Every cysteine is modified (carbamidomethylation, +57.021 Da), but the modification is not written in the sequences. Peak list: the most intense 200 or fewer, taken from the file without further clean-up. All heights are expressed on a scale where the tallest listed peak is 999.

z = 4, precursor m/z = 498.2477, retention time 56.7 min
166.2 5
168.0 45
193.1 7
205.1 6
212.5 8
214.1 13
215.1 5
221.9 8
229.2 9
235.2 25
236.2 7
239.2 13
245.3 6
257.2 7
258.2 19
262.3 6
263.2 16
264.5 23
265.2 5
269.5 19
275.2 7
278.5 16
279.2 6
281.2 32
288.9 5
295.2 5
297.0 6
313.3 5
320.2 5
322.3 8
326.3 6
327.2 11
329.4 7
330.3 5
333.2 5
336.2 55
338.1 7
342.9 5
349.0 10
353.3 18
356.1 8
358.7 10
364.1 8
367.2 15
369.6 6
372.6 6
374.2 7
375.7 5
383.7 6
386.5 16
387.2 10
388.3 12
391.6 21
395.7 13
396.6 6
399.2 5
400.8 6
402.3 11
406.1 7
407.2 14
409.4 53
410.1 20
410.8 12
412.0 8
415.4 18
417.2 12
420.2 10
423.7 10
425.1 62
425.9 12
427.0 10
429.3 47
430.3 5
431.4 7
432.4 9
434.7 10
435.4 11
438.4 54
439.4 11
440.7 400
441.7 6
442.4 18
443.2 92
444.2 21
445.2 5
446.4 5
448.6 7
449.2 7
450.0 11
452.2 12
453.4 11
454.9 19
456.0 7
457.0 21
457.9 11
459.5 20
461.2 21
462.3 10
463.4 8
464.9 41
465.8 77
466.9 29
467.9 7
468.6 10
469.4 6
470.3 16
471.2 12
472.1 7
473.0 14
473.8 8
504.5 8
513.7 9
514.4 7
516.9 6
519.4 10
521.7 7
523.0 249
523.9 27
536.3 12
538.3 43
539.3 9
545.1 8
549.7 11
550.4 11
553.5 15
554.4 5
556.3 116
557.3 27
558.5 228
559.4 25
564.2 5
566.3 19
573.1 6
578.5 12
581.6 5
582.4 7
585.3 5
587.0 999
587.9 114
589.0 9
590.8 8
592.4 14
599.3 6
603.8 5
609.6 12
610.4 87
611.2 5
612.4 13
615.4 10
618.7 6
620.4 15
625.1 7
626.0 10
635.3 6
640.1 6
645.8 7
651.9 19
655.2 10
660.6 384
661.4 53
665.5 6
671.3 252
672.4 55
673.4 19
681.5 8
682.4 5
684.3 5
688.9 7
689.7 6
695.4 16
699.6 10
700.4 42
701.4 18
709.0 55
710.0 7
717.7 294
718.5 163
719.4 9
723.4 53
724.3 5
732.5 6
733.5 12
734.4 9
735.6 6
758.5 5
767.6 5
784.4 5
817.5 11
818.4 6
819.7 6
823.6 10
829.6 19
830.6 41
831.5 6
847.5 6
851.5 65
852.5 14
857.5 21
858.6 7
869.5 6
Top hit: HMSSLDFGANLTTNKPEK (0.99)
Formula: C85H136N24O29S
Calculated monoisotopic mass: 1988.9626 Da
Intensity explained: 56%
Protein: Large ribosomal subunit protein uL2 (rplB, Q601L2)
Location: 15-32
Protein's organism: Mesomycoplasma hyopneumoniae
Precursor neutral mass: 1988.962 Da
Residues the ladder does not order: H1-S4, N10-K18
Annotation: 523.0 = y9(2+), 558.5 = y10(2+), 587.0 = y11(2+), 660.6 = y12(2+), 440.7 = y12(3+), 717.7 = y13(2+), 443.2 = b4, 556.3 = b5, 671.3 = b6, 336.2 = b6(2+), 438.4 = b8(2+), 425.1 = b4-18, 538.3 = b5-18, 857.5 = b8-18, 425.9 = b4-18 M+1, 444.2 = b4 M+1, 539.3 = b5-18 M+1, 557.3 = b5 M+1, 672.4 = b6 M+1, 858.6 = b8-18 M+1

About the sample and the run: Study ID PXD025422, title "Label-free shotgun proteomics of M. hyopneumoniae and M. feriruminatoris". Species in the dataset: Mesomycoplasma hyopneumoniae 232 and Mycoplasma feriruminatoris. Sample conditions: strain: 232; material: cells; medium: Hayflick medium without glucose with 0.5% sodium pyruvate; time: 48 h growth. Digestion enzyme: trypsin. The measurements used LTQ Orbitrap Velos as the mass spectrometer and CID for fragmentation. Expect fragment mass errors of up to 0.5 m/z.